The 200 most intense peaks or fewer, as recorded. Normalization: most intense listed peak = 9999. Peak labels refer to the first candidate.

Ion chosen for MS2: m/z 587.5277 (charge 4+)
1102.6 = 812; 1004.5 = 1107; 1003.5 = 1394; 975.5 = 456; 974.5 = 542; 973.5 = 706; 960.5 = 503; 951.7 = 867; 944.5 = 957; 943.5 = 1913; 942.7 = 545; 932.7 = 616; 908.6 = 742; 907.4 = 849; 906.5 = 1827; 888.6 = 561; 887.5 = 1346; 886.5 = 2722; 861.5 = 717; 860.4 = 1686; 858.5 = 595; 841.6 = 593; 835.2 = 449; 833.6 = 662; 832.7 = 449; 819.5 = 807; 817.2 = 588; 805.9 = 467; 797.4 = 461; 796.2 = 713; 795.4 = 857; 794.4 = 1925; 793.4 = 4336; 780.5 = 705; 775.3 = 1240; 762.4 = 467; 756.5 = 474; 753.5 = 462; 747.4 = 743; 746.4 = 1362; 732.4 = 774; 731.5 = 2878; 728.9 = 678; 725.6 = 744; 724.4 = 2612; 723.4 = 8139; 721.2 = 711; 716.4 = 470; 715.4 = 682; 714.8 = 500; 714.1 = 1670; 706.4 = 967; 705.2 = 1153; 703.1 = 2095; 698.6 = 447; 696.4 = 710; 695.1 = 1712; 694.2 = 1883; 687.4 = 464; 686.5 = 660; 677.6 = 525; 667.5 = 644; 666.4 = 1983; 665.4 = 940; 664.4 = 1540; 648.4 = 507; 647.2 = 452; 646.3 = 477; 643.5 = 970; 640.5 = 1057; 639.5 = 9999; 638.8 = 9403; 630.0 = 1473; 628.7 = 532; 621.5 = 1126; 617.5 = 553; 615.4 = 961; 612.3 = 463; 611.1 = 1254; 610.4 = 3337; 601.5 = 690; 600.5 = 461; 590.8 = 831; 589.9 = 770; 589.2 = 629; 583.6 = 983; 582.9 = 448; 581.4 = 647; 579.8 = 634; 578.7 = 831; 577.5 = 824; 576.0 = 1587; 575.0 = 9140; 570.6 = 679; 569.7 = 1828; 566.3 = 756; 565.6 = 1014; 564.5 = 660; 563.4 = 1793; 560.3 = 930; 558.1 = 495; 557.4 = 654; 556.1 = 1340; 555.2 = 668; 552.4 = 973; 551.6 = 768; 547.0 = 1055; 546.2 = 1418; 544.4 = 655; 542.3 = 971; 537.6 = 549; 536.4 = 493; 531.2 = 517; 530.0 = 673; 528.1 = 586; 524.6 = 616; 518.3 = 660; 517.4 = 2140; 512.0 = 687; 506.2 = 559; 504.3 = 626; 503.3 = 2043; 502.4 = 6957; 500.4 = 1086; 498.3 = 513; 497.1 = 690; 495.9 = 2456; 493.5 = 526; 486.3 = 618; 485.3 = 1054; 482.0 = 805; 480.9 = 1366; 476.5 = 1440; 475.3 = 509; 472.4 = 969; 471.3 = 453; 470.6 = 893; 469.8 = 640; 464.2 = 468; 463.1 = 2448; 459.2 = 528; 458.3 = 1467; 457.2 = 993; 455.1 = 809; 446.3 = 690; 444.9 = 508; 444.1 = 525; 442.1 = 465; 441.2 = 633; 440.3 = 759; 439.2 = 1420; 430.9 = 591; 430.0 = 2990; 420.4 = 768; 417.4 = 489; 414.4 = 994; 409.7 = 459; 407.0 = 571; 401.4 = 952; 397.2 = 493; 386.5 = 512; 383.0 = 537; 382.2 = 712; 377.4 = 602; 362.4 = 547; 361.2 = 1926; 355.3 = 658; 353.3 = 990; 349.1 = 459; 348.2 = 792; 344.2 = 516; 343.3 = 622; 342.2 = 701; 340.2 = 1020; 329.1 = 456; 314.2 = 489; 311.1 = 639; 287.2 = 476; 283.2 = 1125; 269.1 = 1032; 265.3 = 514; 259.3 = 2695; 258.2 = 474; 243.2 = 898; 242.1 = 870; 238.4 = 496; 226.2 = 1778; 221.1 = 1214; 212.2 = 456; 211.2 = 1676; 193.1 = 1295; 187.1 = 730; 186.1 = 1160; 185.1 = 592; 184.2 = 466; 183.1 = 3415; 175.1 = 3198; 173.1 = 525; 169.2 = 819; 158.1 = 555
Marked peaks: 175.1 y1; 361.2 y3; 517.4 y4; 575.0 y10++; 610.4 y11++; 638.8 y12++; 703.1 y13++; 731.5 y14++; 951.7 y18++; 221.1 b2; 446.3 b4; 666.4 b6; 723.4 b7; 886.5 b8; 943.5 b9; 472.4 b9++; 793.4 b16++; 746.4 y6-NH3; 860.4 y7-NH3; 485.3 b5-H2O; 193.1 a2; 362.4 y3 isotope; 518.3 y4 isotope; 667.5 b6 isotope; 724.4 b7 isotope; 747.4 y6-NH3 isotope; 861.5 y7-NH3 isotope; 887.5 b8 isotope; 944.5 b9 isotope
Candidate: YGPKGYGYGQGAGTLNMDRGER (prob. 99%)
Elemental formula: C100H151N31O33S; Precursor mass error: +0.2 ppm; Share of listed intensity explained: 30%; Cleavages seen: 13 of 21; Order not shown by the fragments: Y1-G2, P3-K4, G5-Y6, G13-N16, M17-D18, G20-E21

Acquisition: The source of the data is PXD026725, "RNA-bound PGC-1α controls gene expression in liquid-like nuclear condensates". This one is from Mus musculus. The protease here was trypsin. Fragment m/z values are accurate only to about 0.5.